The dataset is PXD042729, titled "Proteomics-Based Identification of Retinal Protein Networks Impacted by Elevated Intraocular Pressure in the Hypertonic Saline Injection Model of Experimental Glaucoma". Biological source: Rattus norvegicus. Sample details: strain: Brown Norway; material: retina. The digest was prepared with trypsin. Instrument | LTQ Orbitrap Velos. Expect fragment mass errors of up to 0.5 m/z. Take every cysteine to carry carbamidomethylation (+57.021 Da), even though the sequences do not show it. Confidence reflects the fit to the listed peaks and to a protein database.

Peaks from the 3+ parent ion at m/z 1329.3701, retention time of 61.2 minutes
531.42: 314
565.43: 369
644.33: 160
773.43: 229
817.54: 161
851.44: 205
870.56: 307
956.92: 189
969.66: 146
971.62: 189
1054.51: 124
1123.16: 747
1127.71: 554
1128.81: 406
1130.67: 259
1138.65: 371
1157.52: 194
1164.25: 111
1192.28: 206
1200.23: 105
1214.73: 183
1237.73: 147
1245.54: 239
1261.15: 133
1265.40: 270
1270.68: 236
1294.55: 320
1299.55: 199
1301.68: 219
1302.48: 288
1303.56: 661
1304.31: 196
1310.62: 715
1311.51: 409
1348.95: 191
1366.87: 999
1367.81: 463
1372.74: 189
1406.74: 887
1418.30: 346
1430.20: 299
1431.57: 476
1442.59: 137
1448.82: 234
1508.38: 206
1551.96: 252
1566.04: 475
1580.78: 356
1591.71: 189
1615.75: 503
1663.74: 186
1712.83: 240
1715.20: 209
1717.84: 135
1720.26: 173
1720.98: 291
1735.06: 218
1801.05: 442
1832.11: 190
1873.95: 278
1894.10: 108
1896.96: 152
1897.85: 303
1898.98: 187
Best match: SLLGKDVLFLKDCVGSEVENACANPAAGTVILLENLR 90%
Modified residues: only the fixed ones
Formula: C173H289N47O56S2
Calculated mass: 3985.0653 Da
Mass error: +5.8 ppm
Explained intensity: 32%
Cleavages seen: 11 of 36
Species: Rattus norvegicus
Residues the ladder does not order: S1-L8, F9-K11, D12-E19, N20-C22, A23-N24, P25-A27, G28-T29, E34-R37
Fragment annotation:
531.42: 314 (y4)
565.43: 369 (?)
644.33: 160 (y5)
773.43: 229 (?)
817.54: 161 (?)
851.44: 205 (?)
870.56: 307 (y7)
956.92: 189 (?)
969.66: 146 (y8)
971.62: 189 (?)
1054.51: 124 (?)
1123.16: 747 (?)
1127.71: 554 (y10)
1128.81: 406 (y10 M+1)
1130.67: 259 (?)
1138.65: 371 (?)
1157.52: 194 (?)
1164.25: 111 (?)
1192.28: 206 (?)
1200.23: 105 (?)
1214.73: 183 (b11)
1237.73: 147 (?)
1245.54: 239 (?)
1261.15: 133 (?)
1265.40: 270 (?)
1270.68: 236 (?)
1294.55: 320 (?)
1299.55: 199 (?)
1301.68: 219 (b24-H2O++ or a12)
1302.48: 288 (?)
1303.56: 661 (?)
1304.31: 196 (?)
1310.62: 715 (b24++)
1311.51: 409 (?)
1348.95: 191 (?)
1366.87: 999 (y13)
1367.81: 463 (y13 M+1)
1372.74: 189 (?)
1406.74: 887 (?)
1418.30: 346 (?)
1430.20: 299 (b27++)
1431.57: 476 (?)
1442.59: 137 (?)
1448.82: 234 (?)
1508.38: 206 (?)
1551.96: 252 (y15)
1566.04: 475 (?)
1580.78: 356 (y29++)
1591.71: 189 (?)
1615.75: 503 (b31++)
1663.74: 186 (?)
1712.83: 240 (?)
1715.20: 209 (?)
1717.84: 135 (?)
1720.26: 173 (?)
1720.98: 291 (?)
1735.06: 218 (?)
1801.05: 442 (?)
1832.11: 190 (?)
1873.95: 278 (?)
1894.10: 108 (?)
1896.96: 152 (y18)
1897.85: 303 (?)
1898.98: 187 (?)